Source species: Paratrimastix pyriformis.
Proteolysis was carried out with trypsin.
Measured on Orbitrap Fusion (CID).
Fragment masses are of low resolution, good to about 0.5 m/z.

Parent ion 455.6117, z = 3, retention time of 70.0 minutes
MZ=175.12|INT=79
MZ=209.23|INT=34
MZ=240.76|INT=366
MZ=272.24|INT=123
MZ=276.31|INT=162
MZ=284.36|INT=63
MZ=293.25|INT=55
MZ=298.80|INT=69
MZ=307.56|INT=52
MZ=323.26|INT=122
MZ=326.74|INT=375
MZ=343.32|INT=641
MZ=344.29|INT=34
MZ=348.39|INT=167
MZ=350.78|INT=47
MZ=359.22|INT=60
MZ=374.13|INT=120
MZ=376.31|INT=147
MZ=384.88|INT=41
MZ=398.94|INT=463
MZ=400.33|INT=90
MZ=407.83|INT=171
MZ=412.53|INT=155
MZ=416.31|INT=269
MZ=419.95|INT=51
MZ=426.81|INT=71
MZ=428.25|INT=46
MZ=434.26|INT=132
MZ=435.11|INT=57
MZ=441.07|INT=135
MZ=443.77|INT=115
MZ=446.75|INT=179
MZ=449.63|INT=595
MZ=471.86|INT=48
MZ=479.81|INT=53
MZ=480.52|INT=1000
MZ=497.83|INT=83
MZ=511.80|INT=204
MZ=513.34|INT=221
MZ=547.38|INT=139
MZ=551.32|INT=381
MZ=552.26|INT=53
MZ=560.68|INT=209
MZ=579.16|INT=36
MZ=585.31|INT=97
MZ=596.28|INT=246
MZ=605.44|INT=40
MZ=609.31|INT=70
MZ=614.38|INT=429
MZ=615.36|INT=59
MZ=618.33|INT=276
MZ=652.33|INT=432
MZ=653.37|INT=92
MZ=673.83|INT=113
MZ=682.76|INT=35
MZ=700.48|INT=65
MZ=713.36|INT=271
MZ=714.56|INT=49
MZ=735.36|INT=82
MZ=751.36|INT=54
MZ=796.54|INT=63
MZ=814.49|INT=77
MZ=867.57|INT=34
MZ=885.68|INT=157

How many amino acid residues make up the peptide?
11 residues long.

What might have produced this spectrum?
[TMT6plex]-GLLTVTAHAPR [99%]

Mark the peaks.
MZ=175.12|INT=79 [y1]
MZ=209.23|INT=34 [unassigned]
MZ=240.76|INT=366 [y4²⁺]
MZ=272.24|INT=123 [y2]
MZ=276.31|INT=162 [y5²⁺]
MZ=284.36|INT=63 [unassigned]
MZ=293.25|INT=55 [unassigned]
MZ=298.80|INT=69 [unassigned]
MZ=307.56|INT=52 [unassigned]
MZ=323.26|INT=122 [unassigned]
MZ=326.74|INT=375 [y6²⁺]
MZ=343.32|INT=641 [y3]
MZ=344.29|INT=34 [unassigned]
MZ=348.39|INT=167 [b5-H2O²⁺]
MZ=350.78|INT=47 [unassigned]
MZ=359.22|INT=60 [unassigned]
MZ=374.13|INT=120 [unassigned]
MZ=376.31|INT=147 [y7²⁺]
MZ=384.88|INT=41 [unassigned]
MZ=398.94|INT=463 [b6-H2O²⁺]
MZ=400.33|INT=90 [b2]
MZ=407.83|INT=171 [b6²⁺]
MZ=412.53|INT=155 [unassigned]
MZ=416.31|INT=269 [unassigned]
MZ=419.95|INT=51 [unassigned]
MZ=426.81|INT=71 [y8²⁺]
MZ=428.25|INT=46 [unassigned]
MZ=434.26|INT=132 [b7-H2O²⁺]
MZ=435.11|INT=57 [unassigned]
MZ=441.07|INT=135 [unassigned]
MZ=443.77|INT=115 [b7²⁺]
MZ=446.75|INT=179 [unassigned]
MZ=449.63|INT=595 [p-H2O³⁺]
MZ=471.86|INT=48 [unassigned]
MZ=479.81|INT=53 [unassigned]
MZ=480.52|INT=1000 [y4]
MZ=497.83|INT=83 [unassigned]
MZ=511.80|INT=204 [b8²⁺]
MZ=513.34|INT=221 [b3]
MZ=547.38|INT=139 [b9²⁺]
MZ=551.32|INT=381 [y5]
MZ=552.26|INT=53 [y5+i]
MZ=560.68|INT=209 [unassigned]
MZ=579.16|INT=36 [unassigned]
MZ=585.31|INT=97 [unassigned]
MZ=596.28|INT=246 [b10²⁺ or b4-H2O]
MZ=605.44|INT=40 [unassigned]
MZ=609.31|INT=70 [unassigned]
MZ=614.38|INT=429 [b4]
MZ=615.36|INT=59 [b4+i]
MZ=618.33|INT=276 [unassigned]
MZ=652.33|INT=432 [y6]
MZ=653.37|INT=92 [y6+i]
MZ=673.83|INT=113 [unassigned]
MZ=682.76|INT=35 [unassigned]
MZ=700.48|INT=65 [unassigned]
MZ=713.36|INT=271 [b5]
MZ=714.56|INT=49 [unassigned]
MZ=735.36|INT=82 [unassigned]
MZ=751.36|INT=54 [y7]
MZ=796.54|INT=63 [b6-H2O]
MZ=814.49|INT=77 [b6]
MZ=867.57|INT=34 [b7-H2O]
MZ=885.68|INT=157 [b7]

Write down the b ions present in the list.
b2, b3, b4, b5, b6, b7, b8 and b9.

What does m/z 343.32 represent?
Assignment for m/z 343.32: y3, i.e. the last 3 residues (APR), charge 1+.